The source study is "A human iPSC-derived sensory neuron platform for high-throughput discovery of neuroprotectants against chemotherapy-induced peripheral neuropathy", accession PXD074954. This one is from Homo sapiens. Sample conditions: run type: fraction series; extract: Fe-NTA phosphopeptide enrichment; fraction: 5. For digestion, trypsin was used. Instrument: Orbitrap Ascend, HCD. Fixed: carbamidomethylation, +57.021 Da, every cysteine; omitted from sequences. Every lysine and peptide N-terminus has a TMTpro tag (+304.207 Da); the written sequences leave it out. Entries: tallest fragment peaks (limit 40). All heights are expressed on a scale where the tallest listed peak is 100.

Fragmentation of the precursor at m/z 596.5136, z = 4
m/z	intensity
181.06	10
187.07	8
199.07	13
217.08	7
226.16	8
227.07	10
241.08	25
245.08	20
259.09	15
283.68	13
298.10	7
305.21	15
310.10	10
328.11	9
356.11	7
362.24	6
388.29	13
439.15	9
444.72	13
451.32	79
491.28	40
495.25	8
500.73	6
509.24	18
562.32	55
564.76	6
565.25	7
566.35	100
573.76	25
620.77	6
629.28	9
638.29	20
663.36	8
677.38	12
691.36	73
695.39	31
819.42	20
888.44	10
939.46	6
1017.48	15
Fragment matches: 566.35 (y2), 451.32 (y1), 691.36 (b4), 562.32 (b3), 491.28 (b2), 695.39 (y3), 241.08 (int EE-H2O), 819.42 (b5), 245.08 (int DE), 259.09 (int EE), 1017.48 (b7-H3PO4), 305.21 (whole tag), 283.68 (y2++), 677.38 (y3-H2O), 888.44 (b6-H3PO4), 227.07 (int DE-H2O), 663.36 (a4), 187.07 (int AD), 226.16 (y1++), 217.08 (int DE-CO), 362.24 (b1), 939.46 (y5)
Rank 1: GEAEQS[+79.9663]EEEADEEDK (99%)
Modified residues: phosphorylation on S6 | Molecular formula: C81[13C]14H150N19[15N]4O45P | Error: +0.3 ppm | Explained intensity: 75% | Bond coverage: 9 of 14 | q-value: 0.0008 | Protein match: Microtubule-associated protein 1B (MAP1B, P46821) | Observed mass: 2382.025 Da | Residues whose order the peaks leave open: S6-A10, D11-E12